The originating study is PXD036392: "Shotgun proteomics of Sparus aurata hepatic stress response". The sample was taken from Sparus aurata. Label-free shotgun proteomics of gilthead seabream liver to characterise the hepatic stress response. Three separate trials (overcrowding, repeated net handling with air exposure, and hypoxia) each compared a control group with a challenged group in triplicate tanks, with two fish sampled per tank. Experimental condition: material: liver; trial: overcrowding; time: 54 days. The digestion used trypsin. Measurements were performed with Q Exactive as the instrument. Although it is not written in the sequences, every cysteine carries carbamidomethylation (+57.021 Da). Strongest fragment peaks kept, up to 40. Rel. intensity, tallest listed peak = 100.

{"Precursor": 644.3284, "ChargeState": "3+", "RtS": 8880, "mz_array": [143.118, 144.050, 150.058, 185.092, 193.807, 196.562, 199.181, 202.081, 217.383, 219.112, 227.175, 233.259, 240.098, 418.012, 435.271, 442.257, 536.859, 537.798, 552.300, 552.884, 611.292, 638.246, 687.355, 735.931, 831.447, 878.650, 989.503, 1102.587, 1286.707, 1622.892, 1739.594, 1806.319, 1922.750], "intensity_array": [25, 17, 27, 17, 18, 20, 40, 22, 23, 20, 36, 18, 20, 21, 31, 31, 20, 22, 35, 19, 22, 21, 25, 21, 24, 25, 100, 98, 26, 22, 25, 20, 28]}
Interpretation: LLAHPSPDTGLLAFFSNM
Certainty: 90%
PTMs: none
Elemental formula: C89H135N21O25S
Calculated monoisotopic mass: 1929.9659 Da
Bond coverage: 6 of 17
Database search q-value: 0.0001
Organism: Sparus aurata
Observed mass: 1929.963 Da
Fragment matches: 150.06 y1; 185.09 PS internal; 199.18 a2; 202.08 SN internal; 219.11 AF internal; 227.18 b2; 435.27 b4; 989.50 b10; 1102.59 b11; 1286.71 b13